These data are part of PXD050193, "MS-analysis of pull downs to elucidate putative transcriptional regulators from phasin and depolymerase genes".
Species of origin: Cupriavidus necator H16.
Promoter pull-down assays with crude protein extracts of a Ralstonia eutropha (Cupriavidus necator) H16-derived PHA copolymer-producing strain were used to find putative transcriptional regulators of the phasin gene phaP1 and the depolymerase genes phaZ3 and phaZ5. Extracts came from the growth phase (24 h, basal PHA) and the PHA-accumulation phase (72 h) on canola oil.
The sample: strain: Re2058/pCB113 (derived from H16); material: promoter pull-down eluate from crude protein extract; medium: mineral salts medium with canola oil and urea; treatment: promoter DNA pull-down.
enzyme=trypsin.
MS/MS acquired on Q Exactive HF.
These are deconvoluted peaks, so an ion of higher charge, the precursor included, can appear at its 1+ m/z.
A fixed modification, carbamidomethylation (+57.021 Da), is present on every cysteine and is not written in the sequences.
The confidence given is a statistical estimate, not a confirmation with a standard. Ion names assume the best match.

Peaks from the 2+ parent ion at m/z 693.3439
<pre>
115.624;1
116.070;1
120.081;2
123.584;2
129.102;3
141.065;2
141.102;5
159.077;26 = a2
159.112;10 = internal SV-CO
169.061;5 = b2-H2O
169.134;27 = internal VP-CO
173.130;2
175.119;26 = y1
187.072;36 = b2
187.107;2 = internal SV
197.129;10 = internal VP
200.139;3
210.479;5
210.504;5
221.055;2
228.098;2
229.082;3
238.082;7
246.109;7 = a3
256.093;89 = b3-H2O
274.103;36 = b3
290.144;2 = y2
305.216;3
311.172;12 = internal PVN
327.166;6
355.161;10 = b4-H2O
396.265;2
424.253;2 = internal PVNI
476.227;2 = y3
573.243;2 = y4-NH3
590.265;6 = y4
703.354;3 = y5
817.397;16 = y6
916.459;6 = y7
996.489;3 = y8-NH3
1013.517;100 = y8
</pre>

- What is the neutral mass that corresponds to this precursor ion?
  First m/z − 1.00728, then × 2: 1384.673 Da.

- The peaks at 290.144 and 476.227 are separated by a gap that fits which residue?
  The difference is 186.083, which corresponds to tryptophan (W), residue mass 186.079.

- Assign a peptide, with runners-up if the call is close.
  DASVPVNINWDR, probability 99%